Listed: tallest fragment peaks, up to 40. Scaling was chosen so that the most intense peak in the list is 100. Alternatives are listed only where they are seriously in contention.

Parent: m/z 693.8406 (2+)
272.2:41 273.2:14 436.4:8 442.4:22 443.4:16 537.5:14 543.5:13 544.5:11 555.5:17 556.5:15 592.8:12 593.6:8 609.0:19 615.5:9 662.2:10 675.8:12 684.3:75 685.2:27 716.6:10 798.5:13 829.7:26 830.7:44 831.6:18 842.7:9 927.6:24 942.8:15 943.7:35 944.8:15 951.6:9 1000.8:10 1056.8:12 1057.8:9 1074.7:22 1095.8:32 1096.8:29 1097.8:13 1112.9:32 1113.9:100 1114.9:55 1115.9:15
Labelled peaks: 436.4 (y4) | 442.4 (b5-H2O) | 537.5 (y5) | 609.0 (y11^2) | 684.3 (y6) | 798.5 (y7) | 927.6 (y8) | 951.6 (b9) | 1074.7 (y9)
Plausible peptides:
1. AVAAFENFTAAM[Oxidation]K, 0.99
Modified residues: oxidation on M12 | Chemical formula: C62H95N15O19S | Precursor mass error: +1.2 ppm | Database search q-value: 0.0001 | From protein: Lipoxygenase (LOX11, D8R2L3) | Position in protein: 782-794 | Protein's organism: Selaginella moellendorffii | Measured neutral mass: 1385.667 Da | Residues the ladder does not order: A1-V2, A10-K13

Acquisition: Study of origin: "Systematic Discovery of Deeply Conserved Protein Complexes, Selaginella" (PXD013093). Sample: Selaginella moellendorffii. Protease: trypsin. The instrument used was Orbitrap Fusion Lumos. Fragments were measured at unit resolution, so match them within 0.5 m/z.